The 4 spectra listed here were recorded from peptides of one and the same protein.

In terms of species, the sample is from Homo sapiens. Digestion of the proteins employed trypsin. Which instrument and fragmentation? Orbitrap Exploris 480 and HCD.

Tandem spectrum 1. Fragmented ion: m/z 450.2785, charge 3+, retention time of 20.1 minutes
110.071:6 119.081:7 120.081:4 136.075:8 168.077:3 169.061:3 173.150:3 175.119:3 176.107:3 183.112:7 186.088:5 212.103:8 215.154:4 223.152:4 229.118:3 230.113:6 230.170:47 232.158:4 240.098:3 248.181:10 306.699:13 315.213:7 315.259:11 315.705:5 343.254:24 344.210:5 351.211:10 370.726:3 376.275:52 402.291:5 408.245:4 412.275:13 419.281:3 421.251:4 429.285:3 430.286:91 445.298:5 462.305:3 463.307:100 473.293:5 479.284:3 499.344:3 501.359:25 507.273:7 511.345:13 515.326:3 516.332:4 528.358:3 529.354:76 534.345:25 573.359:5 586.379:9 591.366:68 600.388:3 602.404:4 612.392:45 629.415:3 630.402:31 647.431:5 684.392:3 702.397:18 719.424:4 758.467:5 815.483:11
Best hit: (tmt)-ISVTQGASK(tmt) 99%
Assigned peaks: internal-QG at 186.09; internal-TQ-H2O at 212.10; y2-H2O^2 at 223.15; internal-TQ at 230.11; cleaved tag at 230.17; y2^2 at 232.16; a1 at 315.26; b1 at 343.25; y5-H2O^2 at 351.21; y1 at 376.28; a2 at 402.29; b2-H2O at 412.28; b2 at 430.29; y2-H2O at 445.30; y2 at 463.31; a3 at 501.36; b3-H2O at 511.35; y3-H2O at 516.33; b3 at 529.35; y3 at 534.35; y4-H2O at 573.36; y4 at 591.37; a4 at 602.40; b4-H2O at 612.39; b4 at 630.40; y5-NH3 at 702.40; y5 at 719.42; b5 at 758.47; b6 at 815.48

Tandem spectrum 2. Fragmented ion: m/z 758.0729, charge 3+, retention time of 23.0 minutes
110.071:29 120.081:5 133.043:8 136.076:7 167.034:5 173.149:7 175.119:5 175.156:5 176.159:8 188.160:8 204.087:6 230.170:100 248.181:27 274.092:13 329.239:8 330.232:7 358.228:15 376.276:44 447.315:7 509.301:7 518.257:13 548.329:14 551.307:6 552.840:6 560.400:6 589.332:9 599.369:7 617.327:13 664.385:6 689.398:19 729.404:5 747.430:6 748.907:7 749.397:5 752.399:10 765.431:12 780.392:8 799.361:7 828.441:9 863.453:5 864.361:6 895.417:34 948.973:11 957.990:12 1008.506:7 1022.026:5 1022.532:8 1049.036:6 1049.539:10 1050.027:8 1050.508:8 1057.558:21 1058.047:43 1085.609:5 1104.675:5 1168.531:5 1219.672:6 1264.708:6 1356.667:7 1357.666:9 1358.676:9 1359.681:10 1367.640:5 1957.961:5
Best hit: (tmt)-QC(cam)VYDLC(cam)AQK(tmt)GDK(tmt) 99%
Assigned peaks: imm. C(cam) at 133.04; imm. Y at 136.08; cleaved tag at 230.17; a1 at 330.23; b1 at 358.23; y1 at 376.28; b2 at 518.26; y3 at 548.33; y6^2 at 552.84; a3 at 589.33; b3 at 617.33; y8^2 at 689.40; p-NH3^3 at 752.40; b4 at 780.39; y10^2 at 828.44; b5 at 895.42; b12^2 at 948.97; y12^2 at 957.99; b6 at 1008.51; y6 at 1104.68; b7 at 1168.53; y7 at 1264.71; b9 at 1367.64

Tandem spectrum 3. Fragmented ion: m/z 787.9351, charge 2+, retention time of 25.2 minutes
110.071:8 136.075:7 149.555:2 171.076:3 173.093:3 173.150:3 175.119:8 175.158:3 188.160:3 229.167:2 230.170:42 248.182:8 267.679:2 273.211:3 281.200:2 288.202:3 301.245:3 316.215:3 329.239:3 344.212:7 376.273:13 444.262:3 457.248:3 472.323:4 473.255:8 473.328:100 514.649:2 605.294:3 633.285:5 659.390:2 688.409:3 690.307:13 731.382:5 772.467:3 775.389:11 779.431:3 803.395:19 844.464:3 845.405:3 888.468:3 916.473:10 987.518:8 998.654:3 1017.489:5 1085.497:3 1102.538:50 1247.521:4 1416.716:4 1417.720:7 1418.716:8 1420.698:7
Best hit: (tmt)-NEC(cam)GILADPK(tmt) 99%
Assigned peaks: cleaved tag at 230.17; a1 at 316.22; b1 at 344.21; y1 at 376.27; b2 at 473.26; y2 at 473.33; a3 at 605.29; b3 at 633.29; y4 at 659.39; b4 at 690.31; y5 at 772.47; b5 at 803.40; b6 at 916.47; b7 at 987.52; b8 at 1102.54

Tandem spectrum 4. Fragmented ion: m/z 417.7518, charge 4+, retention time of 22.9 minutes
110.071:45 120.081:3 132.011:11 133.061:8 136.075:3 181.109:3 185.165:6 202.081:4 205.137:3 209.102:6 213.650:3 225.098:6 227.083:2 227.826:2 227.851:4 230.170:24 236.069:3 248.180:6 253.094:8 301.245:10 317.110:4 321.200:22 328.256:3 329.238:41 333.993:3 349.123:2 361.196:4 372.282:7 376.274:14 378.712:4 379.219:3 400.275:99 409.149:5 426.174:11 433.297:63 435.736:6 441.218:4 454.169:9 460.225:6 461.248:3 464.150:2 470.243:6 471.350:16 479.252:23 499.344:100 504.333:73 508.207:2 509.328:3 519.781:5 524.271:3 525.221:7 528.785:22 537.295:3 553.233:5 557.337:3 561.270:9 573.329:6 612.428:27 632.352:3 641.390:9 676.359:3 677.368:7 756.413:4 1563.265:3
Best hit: (tmt)-VAVIVSNDHAGK(tmt) 99%
Assigned peaks: imm. H at 110.07; internal-HA-CO at 181.11; internal-SN at 202.08; internal-HA at 209.10; internal-DH-CO at 225.10; cleaved tag at 230.17; internal-DH at 253.09; a1 at 301.25; internal-SND at 317.11; y4^2 at 321.20; b1 at 329.24; a2 at 372.28; y1 at 376.27; y5^2 at 378.71; b2 at 400.28; y2 at 433.30; y6^2 at 435.74; internal-SNDH at 454.17; y7-H2O^2 at 470.24; a3 at 471.35; y7^2 at 479.25; b3 at 499.34; y3 at 504.33; y8-H2O^2 at 519.78; y8^2 at 528.79; b4 at 612.43; y4 at 641.39; y5 at 756.41

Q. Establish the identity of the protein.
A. IgGFc-binding protein (FCGBP, Q9Y6R7).